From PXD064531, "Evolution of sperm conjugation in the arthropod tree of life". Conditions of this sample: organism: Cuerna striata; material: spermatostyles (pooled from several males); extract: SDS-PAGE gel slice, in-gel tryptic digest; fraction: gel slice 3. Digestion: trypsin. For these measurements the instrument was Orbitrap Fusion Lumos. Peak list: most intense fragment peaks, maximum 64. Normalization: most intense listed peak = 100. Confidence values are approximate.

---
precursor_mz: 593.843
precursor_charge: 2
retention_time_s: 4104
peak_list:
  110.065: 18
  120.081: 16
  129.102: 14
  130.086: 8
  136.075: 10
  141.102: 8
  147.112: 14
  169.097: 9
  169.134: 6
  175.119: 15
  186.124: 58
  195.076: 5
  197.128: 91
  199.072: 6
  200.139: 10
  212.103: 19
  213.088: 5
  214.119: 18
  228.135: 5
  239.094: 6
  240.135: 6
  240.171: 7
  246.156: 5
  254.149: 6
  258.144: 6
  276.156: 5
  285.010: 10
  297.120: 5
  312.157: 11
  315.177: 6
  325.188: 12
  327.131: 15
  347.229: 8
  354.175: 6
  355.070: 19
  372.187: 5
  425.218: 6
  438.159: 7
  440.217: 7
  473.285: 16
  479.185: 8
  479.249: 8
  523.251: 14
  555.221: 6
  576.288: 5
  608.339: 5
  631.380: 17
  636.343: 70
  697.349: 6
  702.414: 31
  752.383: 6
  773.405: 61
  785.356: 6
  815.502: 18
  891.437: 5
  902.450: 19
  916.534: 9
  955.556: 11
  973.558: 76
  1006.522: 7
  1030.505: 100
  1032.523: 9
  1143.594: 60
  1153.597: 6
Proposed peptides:
* NVGTLAGNLSIK (confident, 99%)
PTMs: none
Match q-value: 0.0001
Precursor neutral mass: 1185.671 Da
Annotation: y1 147.112, y3 347.229, y6 631.380, y7 702.414, y8 815.502, y9 916.534, y10 973.558, b2 214.119, b4 372.187, y1-H2O 129.102, y1-NH3 130.086, y10-H2O 955.556, b4-H2O 354.175, a2 186.124, internal-VGT-H2O 240.135, internal-VGT 258.144